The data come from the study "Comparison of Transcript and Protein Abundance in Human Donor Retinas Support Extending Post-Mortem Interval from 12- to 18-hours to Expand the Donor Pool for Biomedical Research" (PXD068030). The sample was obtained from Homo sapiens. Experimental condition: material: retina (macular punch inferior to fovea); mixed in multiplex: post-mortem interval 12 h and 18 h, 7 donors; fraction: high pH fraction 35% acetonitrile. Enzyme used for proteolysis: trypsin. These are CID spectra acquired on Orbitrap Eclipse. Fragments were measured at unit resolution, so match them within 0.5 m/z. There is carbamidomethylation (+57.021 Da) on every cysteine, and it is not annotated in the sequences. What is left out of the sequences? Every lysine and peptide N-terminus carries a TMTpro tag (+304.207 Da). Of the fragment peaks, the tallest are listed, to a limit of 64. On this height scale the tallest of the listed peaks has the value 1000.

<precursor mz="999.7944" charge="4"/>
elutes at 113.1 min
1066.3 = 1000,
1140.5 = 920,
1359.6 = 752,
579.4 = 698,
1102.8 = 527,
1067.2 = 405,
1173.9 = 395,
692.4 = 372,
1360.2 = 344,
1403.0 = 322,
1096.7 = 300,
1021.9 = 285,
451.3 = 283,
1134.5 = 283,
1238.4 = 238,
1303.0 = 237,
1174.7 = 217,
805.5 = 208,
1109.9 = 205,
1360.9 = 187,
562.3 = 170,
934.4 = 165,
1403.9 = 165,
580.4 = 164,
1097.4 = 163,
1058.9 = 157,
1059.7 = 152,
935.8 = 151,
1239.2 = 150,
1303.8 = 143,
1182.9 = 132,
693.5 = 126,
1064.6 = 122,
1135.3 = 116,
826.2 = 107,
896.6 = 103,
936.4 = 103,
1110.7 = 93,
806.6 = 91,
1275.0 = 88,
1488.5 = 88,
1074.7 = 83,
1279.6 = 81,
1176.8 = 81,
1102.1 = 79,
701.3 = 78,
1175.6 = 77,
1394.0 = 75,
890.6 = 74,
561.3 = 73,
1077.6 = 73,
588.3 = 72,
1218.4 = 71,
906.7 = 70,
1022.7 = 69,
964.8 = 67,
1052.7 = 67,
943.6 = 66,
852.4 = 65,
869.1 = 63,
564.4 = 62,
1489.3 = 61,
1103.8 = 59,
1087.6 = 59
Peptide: LTGLTSSIPEM(ox)ILGHLFSQEELSGNSELIQK
P(correct): 0.98
Modified residues: oxidation on M11
Molecular formula: C164[13C]14H293N39[15N]4O57S
Calculated mass: 3995.1422 Da
Protein match: Protein NDRG2 (NDRG2, Q9UN36)
Location: 186-216
Residues whose order the peaks leave open: L1-I8, P9-F17, G24-N25, S26-E27
Annotation: y1 = 451.3 | y2 = 579.4 | y3 = 692.4 | y4 = 805.5 | y9 = 1279.6 | y12 2+ = 826.2 | b8 = 1077.6 | b17 2+ = 1066.3 | b18 2+ = 1109.9 | b19 2+ = 1173.9 | b20 2+ = 1238.4 | b21 2+ = 1303.0 | b22 2+ = 1359.6 | b23 2+ = 1403.0 | b25 2+ = 1488.5 | y2-H2O = 561.3 | y2-NH3 = 562.3 | b23-H2O 2+ = 1394.0 | y2 iso1 = 580.4 | y3 iso1 = 693.5 | y4 iso1 = 806.6